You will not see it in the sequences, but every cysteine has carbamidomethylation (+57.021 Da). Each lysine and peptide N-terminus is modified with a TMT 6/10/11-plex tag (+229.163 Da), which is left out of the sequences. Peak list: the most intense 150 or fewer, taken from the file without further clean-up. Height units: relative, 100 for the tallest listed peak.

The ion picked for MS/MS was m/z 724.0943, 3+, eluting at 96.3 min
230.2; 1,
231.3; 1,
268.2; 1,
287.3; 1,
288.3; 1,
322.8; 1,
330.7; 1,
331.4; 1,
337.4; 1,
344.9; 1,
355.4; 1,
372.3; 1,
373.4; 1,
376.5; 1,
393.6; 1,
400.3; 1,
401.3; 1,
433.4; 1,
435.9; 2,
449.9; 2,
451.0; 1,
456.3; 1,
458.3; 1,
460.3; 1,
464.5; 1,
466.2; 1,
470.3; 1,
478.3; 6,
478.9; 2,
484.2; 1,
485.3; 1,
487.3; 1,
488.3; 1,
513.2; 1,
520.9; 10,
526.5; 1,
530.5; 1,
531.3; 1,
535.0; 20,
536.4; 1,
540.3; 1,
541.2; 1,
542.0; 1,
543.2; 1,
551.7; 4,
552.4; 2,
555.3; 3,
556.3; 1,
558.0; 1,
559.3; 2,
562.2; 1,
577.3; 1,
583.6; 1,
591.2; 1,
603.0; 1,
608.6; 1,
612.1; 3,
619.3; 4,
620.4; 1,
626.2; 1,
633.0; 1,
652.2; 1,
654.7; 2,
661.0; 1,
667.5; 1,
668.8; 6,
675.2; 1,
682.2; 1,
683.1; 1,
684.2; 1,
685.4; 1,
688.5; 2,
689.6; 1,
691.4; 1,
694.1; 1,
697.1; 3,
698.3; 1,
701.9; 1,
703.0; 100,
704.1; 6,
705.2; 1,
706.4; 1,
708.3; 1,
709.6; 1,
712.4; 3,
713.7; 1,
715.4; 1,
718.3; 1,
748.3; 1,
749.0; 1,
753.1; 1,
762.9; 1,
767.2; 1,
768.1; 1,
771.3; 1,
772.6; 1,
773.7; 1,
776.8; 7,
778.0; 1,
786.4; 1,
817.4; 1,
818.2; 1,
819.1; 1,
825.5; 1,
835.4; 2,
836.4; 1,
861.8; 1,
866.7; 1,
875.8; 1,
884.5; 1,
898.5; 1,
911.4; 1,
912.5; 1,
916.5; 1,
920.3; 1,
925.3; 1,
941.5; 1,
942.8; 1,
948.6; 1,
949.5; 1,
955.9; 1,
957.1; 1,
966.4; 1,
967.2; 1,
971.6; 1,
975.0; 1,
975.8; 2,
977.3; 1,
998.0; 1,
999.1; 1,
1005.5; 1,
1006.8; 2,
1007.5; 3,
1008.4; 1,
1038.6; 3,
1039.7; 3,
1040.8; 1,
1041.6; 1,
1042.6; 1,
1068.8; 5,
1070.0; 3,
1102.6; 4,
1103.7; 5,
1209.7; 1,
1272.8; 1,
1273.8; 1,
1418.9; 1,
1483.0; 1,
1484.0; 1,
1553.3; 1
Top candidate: TKPIGLPGLSEPTVM(+15.99)R
Est. probability: 99%
Calculated mass: 2169.2597 Da
Precursor error: +0.6 ppm
Matched intensity: 61%
Cleavages seen: 6 of 15
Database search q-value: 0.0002
Measured neutral mass: 2169.261 Da
Order taken from the database: T1-G5, P7-G8, P12-R16
Matched peaks:
* 703.0 = b10-H2O++
* 535.0 = b6++
* 776.8 = b11++
* 668.8 = b9++
* 478.3 = b5++
* 1068.8 = b6
* 1102.6 = y10
* 619.3 = y5
* 551.7 = y10++
* 712.4 = b10++
* 1070.0 = b6 13C
* 612.1 = b8++
* 835.4 = y7
* 620.4 = y5 13C

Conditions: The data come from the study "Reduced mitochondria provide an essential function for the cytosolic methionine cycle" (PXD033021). Sample species: Paratrimastix pyriformis. The sample: material: cells; tmt channels: differential centrifugation subcellular fractions (LOPIT). Protease for the digest: trypsin. The instrument was Orbitrap Fusion, and the fragmentation method was CID. Low-resolution MS/MS; allow 0.5 m/z on fragment masses.